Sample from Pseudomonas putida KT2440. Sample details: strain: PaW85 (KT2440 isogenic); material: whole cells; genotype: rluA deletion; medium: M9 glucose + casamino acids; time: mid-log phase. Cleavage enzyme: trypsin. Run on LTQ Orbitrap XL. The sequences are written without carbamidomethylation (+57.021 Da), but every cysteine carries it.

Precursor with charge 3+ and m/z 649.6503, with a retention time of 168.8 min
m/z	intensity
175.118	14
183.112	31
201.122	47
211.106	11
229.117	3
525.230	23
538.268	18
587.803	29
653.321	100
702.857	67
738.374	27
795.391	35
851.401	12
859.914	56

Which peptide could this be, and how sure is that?
EVENAVMVAIICDRGDR, very high

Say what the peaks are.
175.118 y1 | 201.122 a2 | 211.106 b2-H2O | 229.117 b2 | 525.230 b5-H2O | 538.268 y9²⁺ | 587.803 y10²⁺ | 653.321 y11²⁺ | 702.857 y12²⁺ | 738.374 y13²⁺ | 795.391 y14²⁺ | 851.401 y15-NH3²⁺ | 859.914 y15²⁺

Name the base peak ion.
The signal at m/z 653.321 corresponds to y11²⁺, namely the last 11 residues (MVAIICDRGDR), charge 2+.

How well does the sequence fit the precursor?
By calculation the m/z is 649.6523, which means an error of -3.0 ppm.

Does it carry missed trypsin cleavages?
1 (after R14).

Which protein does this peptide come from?
Cysteine synthase (cysM, Q88MC0), residues 273 to 289.